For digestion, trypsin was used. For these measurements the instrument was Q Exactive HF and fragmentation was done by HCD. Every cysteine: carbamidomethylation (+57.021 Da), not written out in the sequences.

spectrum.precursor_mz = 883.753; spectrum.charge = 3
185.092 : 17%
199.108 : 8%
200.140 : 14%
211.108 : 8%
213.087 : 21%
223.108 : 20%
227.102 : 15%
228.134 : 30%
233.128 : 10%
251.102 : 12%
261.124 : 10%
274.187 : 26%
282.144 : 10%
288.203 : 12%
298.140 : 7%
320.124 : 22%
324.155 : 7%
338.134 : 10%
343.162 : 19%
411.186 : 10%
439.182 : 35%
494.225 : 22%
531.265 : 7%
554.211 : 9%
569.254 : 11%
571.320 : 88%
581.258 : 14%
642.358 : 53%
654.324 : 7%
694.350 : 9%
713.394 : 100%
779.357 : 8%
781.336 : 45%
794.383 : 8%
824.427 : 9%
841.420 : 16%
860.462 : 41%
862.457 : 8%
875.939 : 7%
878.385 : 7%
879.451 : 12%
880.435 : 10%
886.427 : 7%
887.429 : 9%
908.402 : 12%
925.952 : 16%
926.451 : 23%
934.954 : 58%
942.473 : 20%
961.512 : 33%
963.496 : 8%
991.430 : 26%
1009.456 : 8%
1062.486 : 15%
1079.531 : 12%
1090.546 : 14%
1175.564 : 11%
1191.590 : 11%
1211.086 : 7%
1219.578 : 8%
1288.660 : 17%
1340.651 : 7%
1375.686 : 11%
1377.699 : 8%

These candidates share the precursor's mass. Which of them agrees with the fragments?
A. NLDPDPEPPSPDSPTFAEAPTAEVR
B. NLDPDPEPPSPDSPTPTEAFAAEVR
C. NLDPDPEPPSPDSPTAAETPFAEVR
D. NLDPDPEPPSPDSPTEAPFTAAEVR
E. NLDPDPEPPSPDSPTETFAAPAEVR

The answer is NLDPDPEPPSPDSPTETFAAPAEVR, option E. A count of matched b and y ions gives 13 for A, 13 for B, 13 for C, 14 for D and 17 for E.

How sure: 99%
Peaks accounted for:
- 274.187: y2+
- 571.320: y5+
- 642.358: y6+
- 713.394: y7+
- 860.462: y8+
- 961.512: y9+
- 1090.546: y10+
- 1191.590: y11+
- 1288.660: y12+
- 1375.686: y13+
- 794.383: y15++
- 886.427: y17++
- 934.954: y18++
- 228.134: b2+
- 343.162: b3+
- 781.336: b7+
- 878.385: b8+
- 925.952: y18-H2O++
- 926.451: y18-NH3++
- 211.108: b2-NH3+
- 200.140: a2+
- 185.092: int PS
- 199.108: int PT
- 213.087: int DP
- 227.102: int PE
- 282.144: int PPS
- 298.140: int PAE
- 324.155: int PEP
- 411.186: int EPPS
- 439.182: int PDPE
- 494.225: int PPSPD
- 581.258: int PPSPDS